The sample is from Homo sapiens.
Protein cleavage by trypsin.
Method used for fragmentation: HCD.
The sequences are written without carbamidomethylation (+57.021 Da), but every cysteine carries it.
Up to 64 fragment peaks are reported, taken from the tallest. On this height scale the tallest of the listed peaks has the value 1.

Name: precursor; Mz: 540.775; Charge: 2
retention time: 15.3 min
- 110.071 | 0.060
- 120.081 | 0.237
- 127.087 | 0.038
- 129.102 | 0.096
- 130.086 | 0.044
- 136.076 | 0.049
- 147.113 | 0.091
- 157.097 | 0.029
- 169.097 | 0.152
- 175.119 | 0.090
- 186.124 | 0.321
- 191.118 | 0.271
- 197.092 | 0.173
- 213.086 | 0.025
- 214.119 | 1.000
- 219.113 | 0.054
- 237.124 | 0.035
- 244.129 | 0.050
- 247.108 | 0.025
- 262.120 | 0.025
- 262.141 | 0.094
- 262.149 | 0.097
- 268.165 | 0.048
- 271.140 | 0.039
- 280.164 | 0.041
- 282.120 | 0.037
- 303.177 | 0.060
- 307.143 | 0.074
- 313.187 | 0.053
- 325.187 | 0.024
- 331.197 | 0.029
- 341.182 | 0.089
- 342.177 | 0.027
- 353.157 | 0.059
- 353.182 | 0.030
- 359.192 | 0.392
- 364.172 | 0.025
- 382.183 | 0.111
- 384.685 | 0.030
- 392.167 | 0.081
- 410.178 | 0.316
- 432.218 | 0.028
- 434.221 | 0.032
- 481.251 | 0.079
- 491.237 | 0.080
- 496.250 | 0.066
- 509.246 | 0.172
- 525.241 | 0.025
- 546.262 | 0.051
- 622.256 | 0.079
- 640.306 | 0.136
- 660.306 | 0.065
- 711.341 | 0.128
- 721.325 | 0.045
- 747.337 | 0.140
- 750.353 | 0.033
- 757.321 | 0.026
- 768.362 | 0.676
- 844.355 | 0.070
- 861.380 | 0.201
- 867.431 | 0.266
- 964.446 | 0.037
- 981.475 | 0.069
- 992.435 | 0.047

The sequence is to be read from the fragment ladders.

The neutral mass of the precursor (m/z 540.775, 2+) is 1079.535 Da.

Stepping through the y ions from the C-terminus, beginning from water plus a proton (19.018):
y1 147.113: +128.095 = K
y2 262.141: +115.028 = a mass that would fit D
y3 359.192: +97.051 = P
y4 496.250: +137.058 = H
y6 640.306: +144.056 = a gap that may be G + S (this step gives no order)
y7 711.341: +71.035 = A
y8 768.362: +57.021 = G
y9 867.431: +99.069 = V
y10 981.475: +114.044 = N
Remainder from the last y ion to MH+: 99.07 = V

b series from the N-terminal end, starting value H+ (1.007):
b2 214.119: +213.112 = a gap that may be G + R, or N + V (this step gives no order)
b3 313.187: +99.068 = V

Sequence with mass gaps: VNVGA[gap 144.056]HP[gap 115.028]K.

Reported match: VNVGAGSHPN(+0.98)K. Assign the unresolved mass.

- GS: calculated 144.053, observed 144.056
- N(+0.98): calculated 115.027, observed 115.028
Peptide mass: 1079.536 Da (calculated).

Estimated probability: 99%
Annotation: 110.071 = imm(H); 129.102 = y(1)-H2O; 130.086 = y(1)-NH3; 147.113 = y(1); 157.097 = internal VG; 186.124 = a(2); 197.092 = b(2)-NH3; 213.086 = internal PN(+0.98); 214.119 = b(2); 244.129 = y(2)-H2O; 262.141 = y(2); 271.140 = internal NVG; 282.120 = internal GSH; 313.187 = b(3); 341.182 = y(3)-H2O; 342.177 = internal NVGA; 353.157 = internal AGSH; 353.182 = b(4)-NH3; 359.192 = y(3); 384.685 = y(8)²⁺; 434.221 = y(9)²⁺; 491.237 = y(10)²⁺; 496.250 = y(4); 640.306 = y(6); 711.341 = y(7); 750.353 = y(8)-H2O; 768.362 = y(8); 867.431 = y(9); 964.446 = y(10)-NH3; 981.475 = y(10)